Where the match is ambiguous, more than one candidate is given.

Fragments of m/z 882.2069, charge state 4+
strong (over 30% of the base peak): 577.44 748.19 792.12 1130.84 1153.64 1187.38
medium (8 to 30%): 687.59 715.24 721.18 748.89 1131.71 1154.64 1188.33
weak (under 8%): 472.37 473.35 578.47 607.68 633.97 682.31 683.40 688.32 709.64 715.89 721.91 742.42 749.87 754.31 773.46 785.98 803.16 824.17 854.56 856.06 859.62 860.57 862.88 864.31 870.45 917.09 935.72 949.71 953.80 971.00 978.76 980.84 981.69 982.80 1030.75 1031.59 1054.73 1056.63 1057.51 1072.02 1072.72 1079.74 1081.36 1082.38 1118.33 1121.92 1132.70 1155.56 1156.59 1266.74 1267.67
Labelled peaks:
* 472.37 = y4
* 577.44 = y10++
* 633.97 = y11++
* 803.16 = b12++
* 859.62 = b13++
* 917.09 = b14++
* 1030.75 = b16++
* 1081.36 = b17++
* 1130.84 = b18++
* 1153.64 = y10
* 1154.64 = y10 13C
* 1187.38 = b19++
* 1266.74 = y11
* 1267.67 = y11 13C
Best candidate: [TMT6plex]-DRNDLLSGIDEFLDQVTVLPPGEWDPSIR, 0.90
Elemental formula: C154[13C]4H246N39[15N]O51
Theoretical neutral mass: 3524.7990 Da
Precursor mass error: -0.1 ppm
Bond coverage: 8 of 28
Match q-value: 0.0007
Protein's organism: Homo sapiens

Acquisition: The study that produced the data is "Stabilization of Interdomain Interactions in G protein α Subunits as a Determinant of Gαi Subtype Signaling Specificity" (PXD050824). Organism: Homo sapiens. Protease for the digest: trypsin. Fragmentation: CID; instrument: Orbitrap Fusion. Expect fragment mass errors of up to 0.5 m/z.